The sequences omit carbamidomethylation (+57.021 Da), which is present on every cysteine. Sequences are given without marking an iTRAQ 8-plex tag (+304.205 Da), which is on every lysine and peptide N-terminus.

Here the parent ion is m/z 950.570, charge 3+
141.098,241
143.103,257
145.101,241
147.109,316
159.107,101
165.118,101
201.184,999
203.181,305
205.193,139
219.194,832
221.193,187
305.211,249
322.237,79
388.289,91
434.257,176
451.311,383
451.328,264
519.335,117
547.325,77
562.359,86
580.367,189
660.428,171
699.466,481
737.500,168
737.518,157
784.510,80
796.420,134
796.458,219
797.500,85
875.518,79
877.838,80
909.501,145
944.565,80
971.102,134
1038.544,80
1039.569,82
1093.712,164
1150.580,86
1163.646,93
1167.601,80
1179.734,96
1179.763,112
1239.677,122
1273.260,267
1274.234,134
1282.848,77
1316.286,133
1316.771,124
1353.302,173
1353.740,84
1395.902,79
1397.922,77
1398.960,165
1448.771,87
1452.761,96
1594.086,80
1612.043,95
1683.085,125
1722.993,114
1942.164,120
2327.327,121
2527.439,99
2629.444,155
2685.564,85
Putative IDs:
  KKLDLTAEELSEEK (0.99)
Modified residues: only the fixed ones | Molecular formula: C98[13C]28H217N29[15N]4O39 | Measured neutral mass: 2848.688 Da
Ions assigned: intact tag = 305.21; y1 = 451.31; y2-H2O = 562.36; y2 = 580.37; b4++ = 699.47; b1 = 737.52; y4 = 796.42; y5 = 909.50; p-H2O+++ = 944.57; b9++ = 971.10; y6 = 1038.54; y7-NH3 = 1150.58; y7 = 1167.60; b4 = 1397.92; y10 = 1452.76; b6 = 1612.04; b7 = 1683.09

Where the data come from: The sample was prepared from Arachis hypogaea. The sample: run type: fraction series; material: shell; extract: high-pH reversed-phase peptide fraction; itraq channels: mixed treatment conditions. The enzyme used for digestion was trypsin. Measured on TripleTOF 5600.